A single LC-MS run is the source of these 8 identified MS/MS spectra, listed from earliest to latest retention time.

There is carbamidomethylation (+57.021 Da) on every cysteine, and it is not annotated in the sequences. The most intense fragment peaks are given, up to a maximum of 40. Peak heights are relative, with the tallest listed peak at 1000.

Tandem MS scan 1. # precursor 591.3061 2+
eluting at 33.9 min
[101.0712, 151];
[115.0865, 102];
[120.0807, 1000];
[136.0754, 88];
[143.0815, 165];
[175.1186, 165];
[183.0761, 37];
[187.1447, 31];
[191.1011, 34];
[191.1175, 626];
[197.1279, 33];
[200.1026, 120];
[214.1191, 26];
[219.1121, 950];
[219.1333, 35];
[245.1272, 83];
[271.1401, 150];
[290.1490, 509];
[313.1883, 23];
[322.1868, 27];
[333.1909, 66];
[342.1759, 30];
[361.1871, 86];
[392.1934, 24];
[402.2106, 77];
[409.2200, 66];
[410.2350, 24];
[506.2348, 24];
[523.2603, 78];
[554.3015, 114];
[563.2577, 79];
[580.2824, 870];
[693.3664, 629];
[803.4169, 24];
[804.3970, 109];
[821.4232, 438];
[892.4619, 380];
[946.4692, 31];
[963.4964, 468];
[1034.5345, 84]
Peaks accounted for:
- 175.1186: y1
- 322.1868: y2
- 409.2200: y3
- 523.2603: y4
- 580.2824: y5
- 693.3664: y6
- 821.4232: y7
- 892.4619: y8
- 963.4964: y9
- 1034.5345: y10
- 219.1121: b2
- 290.1490: b3
- 361.1871: b4
- 392.1934: y3-NH3
- 506.2348: y4-NH3
- 563.2577: y5-NH3
- 803.4169: y7-H2O
- 804.3970: y7-NH3
- 402.2106: y7-H2O²⁺
- 946.4692: y9-NH3
- 191.1175: a2
- 333.1909: a4
- 115.0865: AA-CO internal
- 143.0815: AA internal
- 200.1026: AQ internal
- 214.1191: AAA internal
- 271.1401: AAQ internal
- 313.1883: AQI internal
- 342.1759: AAAQ internal
- 101.0712: Imm-Q
- 120.0807: Imm-F
Peptide call: FAAAQIGNSFR (0.99)
Intensity explained: 94%; Order not fixed by the main ion series: none

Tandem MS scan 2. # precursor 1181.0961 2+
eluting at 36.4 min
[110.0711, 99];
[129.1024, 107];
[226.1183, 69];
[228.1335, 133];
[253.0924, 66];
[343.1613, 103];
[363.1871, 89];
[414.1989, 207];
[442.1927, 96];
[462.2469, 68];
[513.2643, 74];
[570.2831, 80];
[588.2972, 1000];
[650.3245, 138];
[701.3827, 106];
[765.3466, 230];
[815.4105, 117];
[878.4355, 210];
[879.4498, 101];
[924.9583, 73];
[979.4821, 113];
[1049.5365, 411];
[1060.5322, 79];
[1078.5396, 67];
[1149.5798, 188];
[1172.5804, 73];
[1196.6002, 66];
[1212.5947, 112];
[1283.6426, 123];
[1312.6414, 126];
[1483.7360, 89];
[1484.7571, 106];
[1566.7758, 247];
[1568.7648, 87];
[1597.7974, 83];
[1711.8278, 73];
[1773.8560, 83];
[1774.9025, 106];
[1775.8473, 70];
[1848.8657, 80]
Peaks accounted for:
- 363.1871: y3
- 588.2972: y5
- 701.3827: y6
- 815.4105: y7
- 1049.5365: y9
- 1212.5947: y10
- 1283.6426: y11
- 1483.7360: y13
- 924.9583: y16²⁺
- 228.1335: b2
- 343.1613: b3
- 414.1989: b4
- 513.2643: b5
- 650.3245: b6
- 765.3466: b7
- 878.4355: b8
- 979.4821: b9
- 1078.5396: b10
- 1149.5798: b11
- 1312.6414: b12
- 129.1024: y1-H2O
- 570.2831: y5-H2O
- 1060.5322: b10-H2O
- 1172.5804: p-NH3²⁺
- 226.1183: PQ internal
- 253.0924: HD internal
- 442.1927: PQSE internal
- 462.2469: PHNI internal
- 110.0711: Imm-H
Peptide call: NLDAVHDITVAYPHNIPQSEK (0.99)
Intensity explained: 80%; Order not fixed by the main ion series: N1-L2, P13-H14, P17-Q18, S19-K21

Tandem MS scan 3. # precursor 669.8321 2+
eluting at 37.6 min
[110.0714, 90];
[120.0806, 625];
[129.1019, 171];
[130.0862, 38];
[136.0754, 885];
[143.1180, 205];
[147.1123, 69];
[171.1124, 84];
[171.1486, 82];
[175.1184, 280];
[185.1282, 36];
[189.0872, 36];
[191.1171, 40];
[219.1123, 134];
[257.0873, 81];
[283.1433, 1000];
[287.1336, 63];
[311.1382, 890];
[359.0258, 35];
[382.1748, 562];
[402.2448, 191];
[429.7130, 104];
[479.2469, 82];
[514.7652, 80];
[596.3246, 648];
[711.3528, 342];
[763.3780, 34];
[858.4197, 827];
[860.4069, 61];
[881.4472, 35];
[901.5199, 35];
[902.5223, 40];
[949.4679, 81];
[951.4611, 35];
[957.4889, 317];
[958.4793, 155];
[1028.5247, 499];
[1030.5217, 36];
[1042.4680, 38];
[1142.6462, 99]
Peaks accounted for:
- 175.1184: y1
- 402.2448: y4
- 596.3246: y6
- 711.3528: y7
- 858.4197: y8
- 429.7130: y8²⁺
- 957.4889: y9
- 479.2469: y9²⁺
- 1028.5247: y10
- 514.7652: y10²⁺
- 311.1382: b2
- 382.1748: b3
- 283.1433: a2
- 143.1180: AV-CO internal
- 171.1124: AV internal
- 191.1171: FA-CO internal
- 219.1123: FA internal
- 110.0714: Imm-H
- 120.0806: Imm-F
- 136.0754: Imm-Y
Peptide call: YFAVFDGHGGIR (0.99)
Intensity explained: 86%; Order not fixed by the main ion series: Y1-F2, G7-H8, G9-I11

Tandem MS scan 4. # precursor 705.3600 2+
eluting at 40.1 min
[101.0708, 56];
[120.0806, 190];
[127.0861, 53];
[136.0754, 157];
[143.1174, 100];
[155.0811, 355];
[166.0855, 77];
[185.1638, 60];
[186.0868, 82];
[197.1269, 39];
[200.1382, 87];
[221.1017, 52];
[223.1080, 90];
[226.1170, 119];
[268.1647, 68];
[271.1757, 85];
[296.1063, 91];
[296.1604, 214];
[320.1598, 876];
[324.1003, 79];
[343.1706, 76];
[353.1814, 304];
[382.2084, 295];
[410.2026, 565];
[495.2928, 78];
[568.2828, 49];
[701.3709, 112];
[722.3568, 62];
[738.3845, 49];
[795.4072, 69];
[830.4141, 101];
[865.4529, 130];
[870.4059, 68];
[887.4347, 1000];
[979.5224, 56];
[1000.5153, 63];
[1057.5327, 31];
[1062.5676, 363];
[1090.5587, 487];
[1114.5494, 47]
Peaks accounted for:
- 166.0855: y1
- 223.1080: y2
- 320.1598: y3
- 701.3709: y6
- 830.4141: y7
- 887.4347: y8
- 1000.5153: y9
- 1057.5327: y10
- 1114.5494: y11
- 296.1604: b3
- 353.1814: b4
- 410.2026: b5
- 865.4529: b9
- 1090.5587: b11
- 870.4059: y8-NH3
- 197.1269: a2
- 268.1647: a3
- 382.2084: a5
- 1062.5676: a11
- 127.0861: PG-CO internal
- 155.0811: PG internal
- 186.0868: AGG internal
- 226.1170: PQ internal
- 343.1706: GER internal
- 101.0708: Imm-Q
- 120.0806: Imm-F
Peptide call: [Gln->pyro-Glu]-QLAGGIGERPQPGF (0.99)
Intensity explained: 85%; Order not fixed by the main ion series: Q1-A3, P10-Q11

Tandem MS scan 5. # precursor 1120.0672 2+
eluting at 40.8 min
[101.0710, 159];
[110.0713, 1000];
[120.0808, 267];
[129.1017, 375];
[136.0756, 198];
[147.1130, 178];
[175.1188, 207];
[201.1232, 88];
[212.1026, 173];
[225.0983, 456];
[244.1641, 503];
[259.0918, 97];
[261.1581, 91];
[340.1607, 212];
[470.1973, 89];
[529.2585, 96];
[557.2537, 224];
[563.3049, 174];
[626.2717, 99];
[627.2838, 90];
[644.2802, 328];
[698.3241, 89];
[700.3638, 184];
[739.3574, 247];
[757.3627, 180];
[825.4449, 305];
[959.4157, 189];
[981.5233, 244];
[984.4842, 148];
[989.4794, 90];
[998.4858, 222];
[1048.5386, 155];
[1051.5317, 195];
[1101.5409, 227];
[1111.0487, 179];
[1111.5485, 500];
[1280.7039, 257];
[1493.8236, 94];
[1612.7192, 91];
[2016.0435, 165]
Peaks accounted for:
- 147.1130: y1
- 244.1641: y2
- 825.4449: y9
- 1280.7039: y12
- 1493.8236: y14
- 1051.5317: y20²⁺
- 225.0983: b2
- 470.1973: b5
- 959.4157: b9
- 998.4858: b19²⁺
- 129.1017: y1-H2O
- 989.4794: b19-H2O²⁺
- 1111.0487: p-H2O²⁺
- 1111.5485: p-NH3²⁺
- 110.0713: Imm-H
- 120.0808: Imm-F
Peptide call: HSSASFENVWLRPGELGGAPK (0.90)
Intensity explained: 55%; Order not fixed by the main ion series: S3-S5, F6-E7, N8-V9, W10-R12, P13-A19

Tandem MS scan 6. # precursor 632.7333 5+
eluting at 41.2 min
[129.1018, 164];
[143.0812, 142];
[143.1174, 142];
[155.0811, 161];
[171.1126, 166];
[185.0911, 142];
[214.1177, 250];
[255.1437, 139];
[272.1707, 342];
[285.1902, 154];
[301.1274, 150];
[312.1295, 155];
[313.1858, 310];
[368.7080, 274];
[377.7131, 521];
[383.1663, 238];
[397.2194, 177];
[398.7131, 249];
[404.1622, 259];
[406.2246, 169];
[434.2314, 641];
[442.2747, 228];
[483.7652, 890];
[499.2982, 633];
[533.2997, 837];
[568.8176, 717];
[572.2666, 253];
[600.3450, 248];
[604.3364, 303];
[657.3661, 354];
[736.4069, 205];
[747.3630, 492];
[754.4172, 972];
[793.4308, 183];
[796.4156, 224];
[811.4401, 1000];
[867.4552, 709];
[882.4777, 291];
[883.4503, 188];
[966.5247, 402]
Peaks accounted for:
- 272.1707: y2
- 442.2747: y4
- 499.2982: y5
- 600.3450: y6
- 657.3661: y7
- 754.4172: y8
- 377.7131: y8²⁺
- 811.4401: y9
- 406.2246: y9²⁺
- 882.4777: y10
- 185.0911: b2
- 796.4156: b8
- 398.7131: b8²⁺
- 867.4552: b9
- 434.2314: b9²⁺
- 966.5247: b10
- 483.7652: b10²⁺
- 533.2997: b11²⁺
- 568.8176: b12²⁺
- 604.3364: b13²⁺
- 255.1437: y2-NH3
- 736.4069: y8-H2O
- 368.7080: y8-H2O²⁺
- 793.4308: y9-H2O
- 397.2194: y9-H2O²⁺
- 143.0812: AA internal
- 143.1174: AV-CO internal
- 155.0811: GP internal
- 171.1126: AV internal
- 214.1177: AAA internal
- 313.1858: SKP internal
Peptide call: [Acetyl]-AASKPVEAAVVAAAVPSSGSGVGGGGTAGPGTGGLPR (0.90)
Intensity explained: 85%; Order not fixed by the main ion series: A1-A2, S3-A8, A14-T27, G34-L35, P36-R37

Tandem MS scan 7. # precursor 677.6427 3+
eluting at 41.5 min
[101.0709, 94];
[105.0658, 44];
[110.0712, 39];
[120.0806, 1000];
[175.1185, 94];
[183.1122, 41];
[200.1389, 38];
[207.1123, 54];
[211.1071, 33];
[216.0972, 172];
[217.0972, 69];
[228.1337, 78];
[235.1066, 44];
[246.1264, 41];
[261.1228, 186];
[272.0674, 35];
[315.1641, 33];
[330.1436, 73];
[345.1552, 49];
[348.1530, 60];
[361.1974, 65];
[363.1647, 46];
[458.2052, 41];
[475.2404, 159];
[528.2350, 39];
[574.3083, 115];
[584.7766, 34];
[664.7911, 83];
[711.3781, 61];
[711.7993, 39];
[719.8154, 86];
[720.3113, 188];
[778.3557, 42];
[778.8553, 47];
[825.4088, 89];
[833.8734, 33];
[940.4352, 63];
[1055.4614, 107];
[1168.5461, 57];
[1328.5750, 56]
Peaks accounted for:
- 175.1185: y1
- 361.1974: y2
- 475.2404: y3
- 574.3083: y4
- 825.4088: y6
- 940.4352: y7
- 1055.4614: y8
- 528.2350: y8²⁺
- 1168.5461: y9
- 584.7766: y9²⁺
- 1328.5750: y10
- 664.7911: y10²⁺
- 778.3557: y12²⁺
- 261.1228: b2
- 348.1530: b3
- 719.8154: y11-H2O²⁺
- 833.8734: y13-NH3²⁺
- 330.1436: b3-H2O
- 458.2052: b4-H2O
- 200.1389: QV-CO internal
- 207.1123: FS-CO internal
- 216.0972: SQ internal
- 217.0972: FS-H2O internal
- 228.1337: QV internal
- 235.1066: FS internal
- 315.1641: SQV internal
- 345.1552: FSQ-H2O internal
- 363.1647: FSQ internal
- 101.0709: Imm-Q
- 110.0712: Imm-H
- 120.0806: Imm-F
- 778.8553: y12²⁺+i
Peptide call: [Acetyl]-AFSQVQCLDDNHVNWR (0.99)
Intensity explained: 87%; Order not fixed by the main ion series: A1-F2, V5-Q6, N11-H12

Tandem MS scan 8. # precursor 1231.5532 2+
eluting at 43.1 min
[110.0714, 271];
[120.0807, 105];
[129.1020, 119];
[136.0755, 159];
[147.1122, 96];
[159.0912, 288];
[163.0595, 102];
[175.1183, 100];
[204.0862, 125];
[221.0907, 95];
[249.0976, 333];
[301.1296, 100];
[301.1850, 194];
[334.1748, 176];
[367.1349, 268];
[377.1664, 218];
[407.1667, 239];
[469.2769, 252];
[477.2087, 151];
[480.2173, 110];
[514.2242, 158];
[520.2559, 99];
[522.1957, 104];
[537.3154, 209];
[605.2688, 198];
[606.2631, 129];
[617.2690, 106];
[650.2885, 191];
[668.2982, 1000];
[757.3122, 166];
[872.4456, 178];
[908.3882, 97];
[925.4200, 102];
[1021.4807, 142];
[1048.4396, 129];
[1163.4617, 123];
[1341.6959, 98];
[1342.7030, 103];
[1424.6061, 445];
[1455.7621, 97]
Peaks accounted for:
- 147.1122: y1
- 377.1664: y3
- 514.2242: y4
- 668.2982: y6
- 1424.6061: y12
- 221.0907: b2
- 334.1748: b3
- 520.2559: b4
- 925.4200: b8
- 129.1020: y1-H2O
- 650.2885: y6-H2O
- 617.2690: b5-NH3
- 908.3882: b8-NH3
- 1021.4807: b9-NH3
- 301.1296: WN internal
- 407.1667: DPGH internal
- 522.1957: PGHN[Deamidated]D internal
- 757.3122: PQTWED internal
- 110.0714: Imm-H
- 136.0755: Imm-Y
- 159.0912: Imm-W
Peptide call: GYIWNYGAIPQTWEDPGHN[Deamidated]DK (0.90)
Intensity explained: 59%; Order not fixed by the main ion series: G1-Y2, N5-A8, P10-D15, P16-G17, N19-D20

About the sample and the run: organism=Homo sapiens. Experimental condition: run type: fraction series; strain: HCCLM3; material: cells; health: hepatocellular carcinoma; method: Q Exactive, data-dependent LC-MS/MS. Fragmentation used: HCD.